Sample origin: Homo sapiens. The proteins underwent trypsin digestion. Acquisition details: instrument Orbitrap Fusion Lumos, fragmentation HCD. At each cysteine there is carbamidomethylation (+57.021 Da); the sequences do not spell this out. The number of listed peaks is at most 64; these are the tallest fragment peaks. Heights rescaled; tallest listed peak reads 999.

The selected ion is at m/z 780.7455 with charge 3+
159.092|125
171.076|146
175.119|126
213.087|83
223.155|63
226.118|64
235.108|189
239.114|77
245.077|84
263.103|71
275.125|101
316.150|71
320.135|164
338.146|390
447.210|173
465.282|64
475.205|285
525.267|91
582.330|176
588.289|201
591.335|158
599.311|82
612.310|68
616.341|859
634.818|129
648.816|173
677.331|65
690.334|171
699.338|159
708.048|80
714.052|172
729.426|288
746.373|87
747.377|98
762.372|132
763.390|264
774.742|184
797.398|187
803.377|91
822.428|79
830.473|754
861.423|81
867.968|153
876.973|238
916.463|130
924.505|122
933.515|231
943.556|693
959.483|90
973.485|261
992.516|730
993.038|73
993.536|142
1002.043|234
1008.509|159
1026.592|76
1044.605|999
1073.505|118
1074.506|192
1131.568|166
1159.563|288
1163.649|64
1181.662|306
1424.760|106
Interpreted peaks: 175.119 -> y(1)+ +R; 616.341 -> y(6)+; 729.426 -> y(7)+ +L; 830.473 -> y(8)+ +T; 943.556 -> y(9)+ +L; 1044.605 -> y(10)+ +T; 1181.662 -> y(11)+ +H; 591.335 -> y(11)++; 1424.760 -> y(13)+ +GW; 876.973 -> y(16)++ +TNL; 933.515 -> y(17)++ +I; 1002.043 -> y(18)++ +H; 714.052 -> y(19)+++ +H; 338.146 -> b(3)+ +AEH; 475.205 -> b(4)+ +H; 588.289 -> b(5)+ +I; 803.377 -> b(7)+ +TN; 916.463 -> b(8)+ +L; 973.485 -> b(9)+ +G; 1159.563 -> b(10)+ +W; 648.816 -> b(11)++ +H; 699.338 -> b(12)++ +T; 599.311 -> y(6)-NH3+; 1026.592 -> y(10)-H2O+; 1163.649 -> y(11)-H2O+; 582.330 -> y(11)-H2O++; 867.968 -> y(16)-H2O++; 924.505 -> y(17)-H2O++; 993.038 -> y(18)-H2O++; 993.536 -> y(18)-NH3++; 320.135 -> b(3)-H2O+; 690.334 -> b(12)-H2O++; 797.398 -> b(14)-H2O++; 447.210 -> a(4)+; 1131.568 -> a(10)+; 774.742 -> p-H2O+++; 239.114 -> int(HT); 275.125 -> int(HH); 159.092 -> imm(W)
ID: AEHHITNLGWHTLTLPSSGLR
Posterior probability: 99%
Modified residues: none
Molecular formula: C104H162N32O30
Calculated mass: 2339.2135 Da
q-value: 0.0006
Species: Homo sapiens
Measured neutral mass: 2339.215 Da
Peptide ends: one end was not made by the enzyme
Residues the ladder does not order: A1-E2, T6-N7, P16-L20